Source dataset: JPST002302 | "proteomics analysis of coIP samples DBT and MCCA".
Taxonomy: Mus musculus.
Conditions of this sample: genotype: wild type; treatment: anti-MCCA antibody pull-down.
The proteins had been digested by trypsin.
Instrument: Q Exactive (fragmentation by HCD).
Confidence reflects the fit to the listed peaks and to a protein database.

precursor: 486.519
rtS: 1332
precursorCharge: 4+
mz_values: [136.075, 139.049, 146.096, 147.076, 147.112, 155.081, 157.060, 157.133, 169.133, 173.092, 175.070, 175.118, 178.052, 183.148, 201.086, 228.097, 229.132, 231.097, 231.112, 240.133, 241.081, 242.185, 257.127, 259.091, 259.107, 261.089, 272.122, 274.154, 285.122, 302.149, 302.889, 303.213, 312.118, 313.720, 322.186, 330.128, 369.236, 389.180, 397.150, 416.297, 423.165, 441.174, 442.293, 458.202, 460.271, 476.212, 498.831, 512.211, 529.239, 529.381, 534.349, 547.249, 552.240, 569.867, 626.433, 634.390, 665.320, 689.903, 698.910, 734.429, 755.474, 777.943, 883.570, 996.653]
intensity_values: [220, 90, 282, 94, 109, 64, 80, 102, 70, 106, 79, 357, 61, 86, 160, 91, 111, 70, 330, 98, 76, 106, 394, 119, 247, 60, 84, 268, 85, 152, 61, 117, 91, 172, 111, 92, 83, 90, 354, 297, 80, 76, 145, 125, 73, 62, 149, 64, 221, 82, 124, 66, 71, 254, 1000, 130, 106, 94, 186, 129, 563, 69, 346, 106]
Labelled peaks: 147.08: internal SS-CO, 155.08: b1, 157.06: internal SS-H2O, 173.09: internal AE-CO, 175.07: internal SS, 175.12: y1, 201.09: internal AE, 231.10: internal EE-CO, 241.08: internal EE-H2O, 242.19: internal LK, 259.09: internal EE, 272.12: internal EAA, 274.15: a2, 285.12: b2-NH3, 302.15: b2, 303.21: y2, 312.12: internal AEE-H2O, 313.72: y5^2+, 330.13: internal AEE, 369.24: y6-H2O^2+, 389.18: b3, 416.30: y3, 442.29: y7^2+, 458.20: b4-H2O, 476.21: b4, 498.83: y8^2+, 529.24: b5-H2O, 529.38: y4, 534.35: y9^2+, 547.25: b5, 569.87: y10^2+, 626.43: y5, 634.39: y11^2+, 689.90: y12-H2O^2+, 698.91: y12^2+, 734.43: y13^2+, 755.47: y6, 777.94: y14^2+, 883.57: y7, 996.65: y8
Likeliest peptide: [Delta:H(2)C(2)]-QFSSAEEAALKEPIIKR
Confidence: strong, 90%
Mods: an acetaldehyde adduct on the N-terminus
Monoisotopic mass: 1942.0524 Da
Share of listed intensity explained: 67%
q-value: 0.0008
Organism: Mus musculus
Residues the ladder does not order: none